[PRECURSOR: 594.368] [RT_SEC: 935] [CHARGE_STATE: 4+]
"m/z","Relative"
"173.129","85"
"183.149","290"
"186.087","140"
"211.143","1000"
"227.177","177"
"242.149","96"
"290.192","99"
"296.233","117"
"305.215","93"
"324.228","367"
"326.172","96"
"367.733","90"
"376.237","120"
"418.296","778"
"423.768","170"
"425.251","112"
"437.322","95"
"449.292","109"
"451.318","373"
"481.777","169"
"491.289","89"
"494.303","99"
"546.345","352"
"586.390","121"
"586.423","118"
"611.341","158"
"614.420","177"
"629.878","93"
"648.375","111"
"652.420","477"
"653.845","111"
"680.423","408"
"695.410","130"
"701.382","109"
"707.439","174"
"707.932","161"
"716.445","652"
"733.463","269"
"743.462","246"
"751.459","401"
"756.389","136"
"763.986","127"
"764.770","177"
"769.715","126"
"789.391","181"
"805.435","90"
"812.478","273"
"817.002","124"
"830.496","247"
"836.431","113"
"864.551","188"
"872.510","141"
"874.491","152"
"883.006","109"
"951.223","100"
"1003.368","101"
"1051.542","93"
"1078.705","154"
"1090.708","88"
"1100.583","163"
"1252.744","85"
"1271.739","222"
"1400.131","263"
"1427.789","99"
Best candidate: [TMTpro]-LPVESIQIVLEELRK[TMTpro], probability 99%
Formula: C96[13C]14H190N22[15N]4O30
Share of listed intensity explained: 36%
Backbone bonds with an ion: 8 of 14
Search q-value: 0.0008
Protein match: Vacuolar protein-sorting-associated protein 25 (VPS25, Q9BRG1)
Position in protein: 69-83
Observed mass: 2373.443 Da
Identified fragments:
tag ion: 305.215
int PVE: 326.172
b1+: 418.296
y1+: 451.318
y6++: 546.345
a3+: 586.423
b3+: 614.420
y8++: 652.420
y9-H2O++: 707.439
y9-NH3++: 707.932
y9++: 716.445
b4+: 743.462
y10-H2O++: 763.986
b5-H2O+: 812.478
b5+: 830.496
y12-NH3++: 872.510

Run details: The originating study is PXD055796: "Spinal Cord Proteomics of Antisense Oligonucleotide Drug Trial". The sample material stems from Homo sapiens. Conditions of this sample: run type: fraction series; material: spinal cord tissue; extract: high-pH reversed-phase peptide fraction; fraction: 28. Digested with trypsin. Instrument: Orbitrap Astral (fragmentation by HCD).